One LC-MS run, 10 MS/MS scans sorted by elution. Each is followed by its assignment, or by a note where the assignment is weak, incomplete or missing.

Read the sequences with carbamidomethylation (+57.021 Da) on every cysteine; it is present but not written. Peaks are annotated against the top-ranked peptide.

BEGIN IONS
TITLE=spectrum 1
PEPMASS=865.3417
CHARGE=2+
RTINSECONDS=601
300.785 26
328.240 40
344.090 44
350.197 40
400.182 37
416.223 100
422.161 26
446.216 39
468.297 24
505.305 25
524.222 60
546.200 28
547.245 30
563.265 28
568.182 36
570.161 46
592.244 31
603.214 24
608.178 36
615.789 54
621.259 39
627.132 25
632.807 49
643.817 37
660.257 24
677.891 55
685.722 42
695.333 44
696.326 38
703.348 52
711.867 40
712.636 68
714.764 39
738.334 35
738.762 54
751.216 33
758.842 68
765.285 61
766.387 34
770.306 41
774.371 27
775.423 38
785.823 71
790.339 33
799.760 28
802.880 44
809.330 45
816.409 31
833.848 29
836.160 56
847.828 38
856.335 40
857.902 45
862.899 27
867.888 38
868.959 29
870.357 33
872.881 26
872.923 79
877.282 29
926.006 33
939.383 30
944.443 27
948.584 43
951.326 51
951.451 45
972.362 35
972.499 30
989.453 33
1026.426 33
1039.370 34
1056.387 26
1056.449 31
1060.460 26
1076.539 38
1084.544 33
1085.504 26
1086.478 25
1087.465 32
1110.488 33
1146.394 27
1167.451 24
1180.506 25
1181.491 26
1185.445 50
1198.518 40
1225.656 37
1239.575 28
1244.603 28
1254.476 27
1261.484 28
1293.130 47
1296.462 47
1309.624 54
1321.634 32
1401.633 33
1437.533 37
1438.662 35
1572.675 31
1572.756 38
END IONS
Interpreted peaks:
| m/z | ion |
|---|---|
| 416.223 | y4 |
| 563.265 | y5 +M(ox) |
| 1180.506 | y11 |
| 1167.451 | b11 |
| 603.214 | b6-H2O |
| 1296.462 | b12-H2O |
| 856.335 | precursor-H2O 2+ |
Leading candidate: SSQCSACGETVM(ox)PGSR
Certainty: doubtful

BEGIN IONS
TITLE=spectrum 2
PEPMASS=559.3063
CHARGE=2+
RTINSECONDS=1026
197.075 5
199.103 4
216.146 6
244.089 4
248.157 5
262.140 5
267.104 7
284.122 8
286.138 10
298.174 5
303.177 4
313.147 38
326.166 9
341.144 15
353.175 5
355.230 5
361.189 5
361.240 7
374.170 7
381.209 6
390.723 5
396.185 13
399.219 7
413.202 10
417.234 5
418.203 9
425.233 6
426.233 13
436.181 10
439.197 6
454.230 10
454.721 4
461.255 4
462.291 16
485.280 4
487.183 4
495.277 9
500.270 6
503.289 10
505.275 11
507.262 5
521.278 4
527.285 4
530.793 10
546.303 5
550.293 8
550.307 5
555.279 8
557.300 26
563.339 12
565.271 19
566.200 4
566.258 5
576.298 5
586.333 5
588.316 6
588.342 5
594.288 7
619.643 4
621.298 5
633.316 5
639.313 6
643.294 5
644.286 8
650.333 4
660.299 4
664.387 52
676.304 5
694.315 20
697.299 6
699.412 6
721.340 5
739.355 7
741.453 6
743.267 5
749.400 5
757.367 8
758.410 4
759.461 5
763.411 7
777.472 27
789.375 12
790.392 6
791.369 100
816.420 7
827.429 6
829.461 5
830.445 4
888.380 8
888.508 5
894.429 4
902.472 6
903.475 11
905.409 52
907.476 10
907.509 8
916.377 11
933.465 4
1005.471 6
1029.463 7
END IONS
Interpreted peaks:
| m/z | ion |
|---|---|
| 248.157 | y2 +TK |
| 361.240 | y3 +I |
| 462.291 | y4 +T |
| 563.339 | y5 +T |
| 664.387 | y6 +T |
| 777.472 | y7 +I |
| 495.277 | y9 2+ +T(-h2o)E |
| 530.793 | y10 2+ +A |
| 341.144 | b4 |
| 454.230 | b5 +I |
| 555.279 | b6 +T |
| 757.367 | b8 +TT |
| 546.303 | y5-NH3 |
| 759.461 | y7-H2O |
| 888.508 | y8-H2O |
| 739.355 | b8-H2O |
| 313.147 | a4 |
| 426.233 | a5 |
| 550.307 | precursor-H2O 2+ |
| 284.122 | internal AT(-h2o)E |
| 417.234 | internal ITTT |
Leading candidate: GAT(-h2o)EITTTITK
Certainty: tentative
Alternatives: GATE(-h2o)ITTTITK - tentative
Source protein: Alpha-2-macroglobulin (A2M, Q7SIH1) | Protein's organism: Bos taurus

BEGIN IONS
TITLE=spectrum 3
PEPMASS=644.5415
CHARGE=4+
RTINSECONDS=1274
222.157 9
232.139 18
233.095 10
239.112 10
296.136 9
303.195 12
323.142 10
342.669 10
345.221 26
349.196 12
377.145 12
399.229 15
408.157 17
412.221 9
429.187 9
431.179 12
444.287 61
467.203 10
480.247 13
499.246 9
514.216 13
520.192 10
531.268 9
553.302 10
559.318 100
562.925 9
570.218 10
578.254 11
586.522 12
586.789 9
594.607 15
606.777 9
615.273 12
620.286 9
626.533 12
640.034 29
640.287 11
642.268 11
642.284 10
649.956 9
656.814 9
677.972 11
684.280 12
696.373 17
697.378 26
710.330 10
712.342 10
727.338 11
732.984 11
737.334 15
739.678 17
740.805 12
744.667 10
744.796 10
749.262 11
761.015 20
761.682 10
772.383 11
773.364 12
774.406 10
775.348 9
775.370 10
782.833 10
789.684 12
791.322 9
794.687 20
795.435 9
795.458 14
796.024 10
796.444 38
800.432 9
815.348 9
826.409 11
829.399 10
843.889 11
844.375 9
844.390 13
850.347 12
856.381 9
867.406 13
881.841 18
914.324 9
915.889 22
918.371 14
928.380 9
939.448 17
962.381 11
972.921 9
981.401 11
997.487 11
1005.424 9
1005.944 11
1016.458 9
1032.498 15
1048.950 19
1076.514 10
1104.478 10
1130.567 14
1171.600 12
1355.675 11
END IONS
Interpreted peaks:
| m/z | ion |
|---|---|
| 232.139 | y2 +GR |
| 345.221 | y3 +L |
| 444.287 | y4 +V |
| 559.318 | y5 +D |
| 696.373 | y6 +H |
| 795.458 | y7 +V |
| 1171.600 | y10 +TGW(diox) |
| 710.330 | y12 2+ +TM(ox) |
| 296.136 | b3 +GHT |
| 480.247 | b5 +AI |
| 514.216 | b9 2+ |
| 712.342 | b7-H2O |
| 881.841 | b15-H2O 2+ |
| 640.034 | precursor-H2O 4+ |
| 640.287 | precursor-NH3 4+ |
| 377.145 | internal TGW(diox) |
Leading candidate: GHTAISYCHETM(ox)TGW(diox)VHDVLGR
Certainty: doubtful

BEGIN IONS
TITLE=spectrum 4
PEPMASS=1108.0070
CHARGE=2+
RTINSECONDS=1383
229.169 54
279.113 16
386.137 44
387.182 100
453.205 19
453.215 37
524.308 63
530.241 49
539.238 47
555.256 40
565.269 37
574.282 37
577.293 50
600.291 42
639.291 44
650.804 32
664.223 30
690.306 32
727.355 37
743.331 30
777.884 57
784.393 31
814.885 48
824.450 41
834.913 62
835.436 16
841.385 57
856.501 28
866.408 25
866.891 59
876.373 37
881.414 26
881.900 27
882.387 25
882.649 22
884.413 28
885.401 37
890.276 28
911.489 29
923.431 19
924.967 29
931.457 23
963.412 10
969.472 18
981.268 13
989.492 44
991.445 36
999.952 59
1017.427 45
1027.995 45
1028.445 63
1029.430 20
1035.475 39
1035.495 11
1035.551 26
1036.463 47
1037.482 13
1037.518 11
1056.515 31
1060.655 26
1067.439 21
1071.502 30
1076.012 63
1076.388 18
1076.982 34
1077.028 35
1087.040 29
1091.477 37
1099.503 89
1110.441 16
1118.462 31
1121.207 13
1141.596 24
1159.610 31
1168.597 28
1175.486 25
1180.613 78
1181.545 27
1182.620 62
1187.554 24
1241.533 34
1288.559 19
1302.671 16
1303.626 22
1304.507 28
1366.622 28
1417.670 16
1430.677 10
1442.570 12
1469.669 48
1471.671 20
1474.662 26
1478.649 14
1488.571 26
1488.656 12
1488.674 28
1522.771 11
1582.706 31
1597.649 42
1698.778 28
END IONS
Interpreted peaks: no ion series assigned
Leading candidate: not identified

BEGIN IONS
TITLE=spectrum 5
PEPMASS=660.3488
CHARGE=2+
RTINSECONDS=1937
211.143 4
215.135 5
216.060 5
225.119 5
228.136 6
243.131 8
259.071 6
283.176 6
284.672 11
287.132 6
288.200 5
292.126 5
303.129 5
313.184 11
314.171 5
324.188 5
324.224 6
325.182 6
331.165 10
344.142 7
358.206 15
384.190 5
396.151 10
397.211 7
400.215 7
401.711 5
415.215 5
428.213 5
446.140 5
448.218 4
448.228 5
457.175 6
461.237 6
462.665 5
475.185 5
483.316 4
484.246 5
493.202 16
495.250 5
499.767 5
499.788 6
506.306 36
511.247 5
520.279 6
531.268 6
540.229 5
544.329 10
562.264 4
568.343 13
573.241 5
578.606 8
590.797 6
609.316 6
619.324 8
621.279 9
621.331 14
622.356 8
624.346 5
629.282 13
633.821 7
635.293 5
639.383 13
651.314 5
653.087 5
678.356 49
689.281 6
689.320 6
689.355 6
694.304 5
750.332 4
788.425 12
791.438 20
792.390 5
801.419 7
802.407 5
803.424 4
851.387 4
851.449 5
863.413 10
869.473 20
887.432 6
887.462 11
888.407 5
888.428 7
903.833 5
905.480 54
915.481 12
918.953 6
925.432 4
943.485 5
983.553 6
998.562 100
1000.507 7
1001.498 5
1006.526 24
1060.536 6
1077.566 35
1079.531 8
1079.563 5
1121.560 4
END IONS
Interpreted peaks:
| m/z | ion |
|---|---|
| 288.200 | y2 +LR |
| 506.306 | y4 +FA |
| 621.331 | y5 +D |
| 678.356 | y6 +G |
| 791.438 | y7 +L |
| 905.480 | y8 +N |
| 1006.526 | y9 +T |
| 1077.566 | y10 +A |
| 243.131 | b2 +EI |
| 314.171 | b3 +A |
| 415.215 | b4 +T |
| 331.165 | y6-NH3 2+ |
| 887.462 | y8-H2O |
| 495.250 | y9-NH3 2+ |
| 1060.536 | y10-NH3 |
| 397.211 | b4-H2O |
| 511.247 | b5-H2O |
| 215.135 | a2 |
| 287.132 | internal ATN |
| 400.215 | internal IATN |
Leading candidate: EIATNLGDFALR
Certainty: tentative
Alternatives: EIATNLGDFAIR - tentative

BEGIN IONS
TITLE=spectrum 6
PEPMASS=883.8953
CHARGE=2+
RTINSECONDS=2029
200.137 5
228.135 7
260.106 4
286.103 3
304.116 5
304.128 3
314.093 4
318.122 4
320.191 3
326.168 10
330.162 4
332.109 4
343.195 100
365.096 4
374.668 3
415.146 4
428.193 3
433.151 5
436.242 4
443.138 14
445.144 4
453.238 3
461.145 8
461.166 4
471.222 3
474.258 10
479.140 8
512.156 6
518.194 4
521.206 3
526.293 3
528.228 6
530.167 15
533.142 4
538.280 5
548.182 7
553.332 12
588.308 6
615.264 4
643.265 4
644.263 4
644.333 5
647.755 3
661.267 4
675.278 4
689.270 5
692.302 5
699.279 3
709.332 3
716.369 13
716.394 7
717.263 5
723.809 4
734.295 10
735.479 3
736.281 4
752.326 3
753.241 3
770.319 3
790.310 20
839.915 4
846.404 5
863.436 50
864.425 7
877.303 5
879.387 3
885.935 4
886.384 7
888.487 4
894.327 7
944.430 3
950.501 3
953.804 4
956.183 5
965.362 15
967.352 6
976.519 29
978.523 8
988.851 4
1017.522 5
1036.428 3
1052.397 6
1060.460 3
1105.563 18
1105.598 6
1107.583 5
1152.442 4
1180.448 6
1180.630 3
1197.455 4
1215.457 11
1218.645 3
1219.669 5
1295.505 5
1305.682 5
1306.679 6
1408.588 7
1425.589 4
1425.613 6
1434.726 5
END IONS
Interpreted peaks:
| m/z | ion |
|---|---|
| 588.308 | y5 |
| 716.369 | y6 +Q |
| 863.436 | y7 +F |
| 976.519 | y8 +I |
| 1105.563 | y9 +E |
| 1218.645 | y10 +L |
| 1305.682 | y11 +S |
| 1434.726 | y12 +E |
| 332.109 | b3 +DDT |
| 548.182 | b5 +ES |
| 661.267 | b6 +L |
| 790.310 | b7 +E |
| 846.404 | y7-NH3 |
| 644.333 | y11-H2O 2+ |
| 443.138 | b4-H2O |
| 530.167 | b5-H2O |
| 304.116 | a3 |
| 471.222 | internal QNEV |
| 1306.679 | y11 isotope |
Leading candidate: DDTESLEIFQNEVAR via the M+1 peak
Certainty: tentative

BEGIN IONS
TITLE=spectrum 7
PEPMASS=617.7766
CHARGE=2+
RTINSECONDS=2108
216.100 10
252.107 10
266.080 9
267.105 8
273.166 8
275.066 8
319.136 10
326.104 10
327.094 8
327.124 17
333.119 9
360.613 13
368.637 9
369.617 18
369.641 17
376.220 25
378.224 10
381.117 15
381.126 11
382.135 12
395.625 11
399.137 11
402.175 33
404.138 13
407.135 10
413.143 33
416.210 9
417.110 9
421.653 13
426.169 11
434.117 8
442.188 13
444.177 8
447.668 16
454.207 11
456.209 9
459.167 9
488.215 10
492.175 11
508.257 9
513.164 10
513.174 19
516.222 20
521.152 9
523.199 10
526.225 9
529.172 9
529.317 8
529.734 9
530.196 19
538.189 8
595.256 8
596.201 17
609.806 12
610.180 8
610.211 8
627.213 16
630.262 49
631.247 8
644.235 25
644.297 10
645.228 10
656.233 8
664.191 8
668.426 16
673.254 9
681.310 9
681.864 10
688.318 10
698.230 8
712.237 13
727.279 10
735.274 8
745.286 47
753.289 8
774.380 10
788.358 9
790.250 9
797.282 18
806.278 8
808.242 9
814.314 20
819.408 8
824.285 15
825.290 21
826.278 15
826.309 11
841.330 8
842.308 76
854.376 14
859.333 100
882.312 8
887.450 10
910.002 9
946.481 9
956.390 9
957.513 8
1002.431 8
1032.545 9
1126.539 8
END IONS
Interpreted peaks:
| m/z | ion |
|---|---|
| 376.220 | y3 +PLF |
| 216.100 | b2 +SQ |
| 402.175 | b3 +W |
| 516.222 | b4 +N |
| 630.262 | b5 +N |
| 745.286 | b6 +D |
| 859.333 | b7 +N |
| 956.390 | b8 +P |
| 1002.431 | y8-NH3 |
| 727.279 | b6-H2O |
| 841.330 | b7-H2O |
| 842.308 | b7-NH3 |
| 530.196 | internal WNND |
Leading candidate: SQWNNDNPLF
Certainty: confident
PTMs: none | Formula: C55H75N15O18 | Theoretical neutral mass: 1233.5415 Da | Source protein: Integrin beta-2 (Itgb2, P11835) | Protein's organism: Mus musculus | Cleavage: one end was not made by the enzyme

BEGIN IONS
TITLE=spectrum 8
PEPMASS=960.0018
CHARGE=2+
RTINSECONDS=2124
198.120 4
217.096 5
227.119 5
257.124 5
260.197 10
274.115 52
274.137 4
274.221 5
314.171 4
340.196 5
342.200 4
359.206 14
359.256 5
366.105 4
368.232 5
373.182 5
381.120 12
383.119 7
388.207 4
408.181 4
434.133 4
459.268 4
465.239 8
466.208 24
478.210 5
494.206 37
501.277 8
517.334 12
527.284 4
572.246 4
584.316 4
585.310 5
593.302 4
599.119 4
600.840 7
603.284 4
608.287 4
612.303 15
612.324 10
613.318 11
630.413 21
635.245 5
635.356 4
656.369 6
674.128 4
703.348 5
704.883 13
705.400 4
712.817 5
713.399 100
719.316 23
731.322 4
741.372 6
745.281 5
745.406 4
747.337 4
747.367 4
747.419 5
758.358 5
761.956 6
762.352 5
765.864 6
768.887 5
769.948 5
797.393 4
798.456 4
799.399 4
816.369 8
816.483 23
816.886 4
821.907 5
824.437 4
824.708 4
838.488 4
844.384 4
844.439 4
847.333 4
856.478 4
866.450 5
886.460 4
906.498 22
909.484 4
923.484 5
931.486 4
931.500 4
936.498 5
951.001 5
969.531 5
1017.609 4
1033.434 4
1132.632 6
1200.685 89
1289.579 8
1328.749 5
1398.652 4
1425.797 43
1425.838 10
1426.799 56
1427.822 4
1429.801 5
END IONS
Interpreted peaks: no ion series assigned
Leading candidate: unassigned

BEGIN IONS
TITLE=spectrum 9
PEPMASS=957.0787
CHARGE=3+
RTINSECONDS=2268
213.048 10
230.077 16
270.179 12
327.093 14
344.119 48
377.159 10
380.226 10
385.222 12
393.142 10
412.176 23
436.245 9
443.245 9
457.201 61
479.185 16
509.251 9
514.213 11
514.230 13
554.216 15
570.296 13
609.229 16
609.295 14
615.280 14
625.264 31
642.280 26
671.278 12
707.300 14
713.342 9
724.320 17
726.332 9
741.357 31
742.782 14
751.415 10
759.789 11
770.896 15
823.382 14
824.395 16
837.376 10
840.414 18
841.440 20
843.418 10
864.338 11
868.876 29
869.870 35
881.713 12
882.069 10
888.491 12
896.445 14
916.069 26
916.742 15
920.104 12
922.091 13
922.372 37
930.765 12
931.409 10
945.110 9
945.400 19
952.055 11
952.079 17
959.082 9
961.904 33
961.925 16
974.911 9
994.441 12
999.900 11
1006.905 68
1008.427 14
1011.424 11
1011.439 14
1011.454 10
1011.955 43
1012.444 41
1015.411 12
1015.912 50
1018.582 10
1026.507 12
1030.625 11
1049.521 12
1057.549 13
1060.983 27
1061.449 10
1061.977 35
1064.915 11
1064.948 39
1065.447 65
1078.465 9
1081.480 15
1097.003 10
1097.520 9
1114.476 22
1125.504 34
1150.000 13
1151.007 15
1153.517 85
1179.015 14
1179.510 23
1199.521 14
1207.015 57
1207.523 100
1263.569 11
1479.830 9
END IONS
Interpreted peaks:
| m/z | ion |
|---|---|
| 1125.504 | y9 |
| 922.372 | y15 2+ |
| 1015.411 | y16 2+ +W |
| 1064.948 | y17 2+ +V |
| 1114.476 | y18 2+ +V |
| 1150.000 | y19 2+ +A |
| 1207.015 | y21 2+ +GG |
| 1263.569 | y22 2+ +L |
| 230.077 | b2 +DN |
| 344.119 | b3 +N |
| 457.201 | b4 +L |
| 514.230 | b5 +G |
| 642.280 | b7 +GA |
| 741.357 | b8 +V |
| 840.414 | b9 +V |
| 1026.507 | b10 +W |
| 742.782 | y12-H2O 2+ |
| 1006.905 | y16-NH3 2+ |
| 213.048 | b2-NH3 |
| 327.093 | b3-NH3 |
| 554.216 | b6-NH3 |
| 625.264 | b7-NH3 |
| 724.320 | b8-NH3 |
| 823.382 | b9-NH3 |
| 270.179 | internal AVV |
| 385.222 | internal VVW |
| 1065.447 | y17 2+ isotope |
| 1207.523 | y21 2+ isotope |
Leading candidate: DNNLGGAVVWP(ox)LDM(ox)DDFSGSFCHQR
Certainty: doubtful
Alternatives: DNNLGGAVVWPLDM(ox)DDFSGSFCH(ox)QR - doubtful

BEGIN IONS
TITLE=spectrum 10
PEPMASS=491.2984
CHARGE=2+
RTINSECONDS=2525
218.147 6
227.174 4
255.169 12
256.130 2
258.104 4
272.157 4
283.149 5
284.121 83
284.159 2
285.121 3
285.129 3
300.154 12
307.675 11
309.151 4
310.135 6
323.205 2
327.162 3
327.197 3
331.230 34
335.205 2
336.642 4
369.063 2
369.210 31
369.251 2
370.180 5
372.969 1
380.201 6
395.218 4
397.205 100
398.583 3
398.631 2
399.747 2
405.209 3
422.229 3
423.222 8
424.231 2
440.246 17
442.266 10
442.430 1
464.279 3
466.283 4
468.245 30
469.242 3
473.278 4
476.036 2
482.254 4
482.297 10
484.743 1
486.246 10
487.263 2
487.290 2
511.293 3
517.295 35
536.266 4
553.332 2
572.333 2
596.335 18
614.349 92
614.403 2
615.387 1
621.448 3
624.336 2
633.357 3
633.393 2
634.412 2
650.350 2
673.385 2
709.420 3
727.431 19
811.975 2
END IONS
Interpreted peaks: no ion series assigned
Leading candidate: unidentified

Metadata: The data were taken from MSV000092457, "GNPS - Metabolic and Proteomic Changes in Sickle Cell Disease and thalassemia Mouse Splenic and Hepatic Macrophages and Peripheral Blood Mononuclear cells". The analysed material came from Mus musculus. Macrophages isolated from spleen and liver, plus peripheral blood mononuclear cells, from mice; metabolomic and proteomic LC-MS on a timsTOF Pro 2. Sample details: material: spleen macrophages; health: beta-thalassemia; genotype: Hbbth3/+ (heterozygous beta1/beta2 globin deletion). Protease used: trypsin. Recorded on timsTOF Pro 2.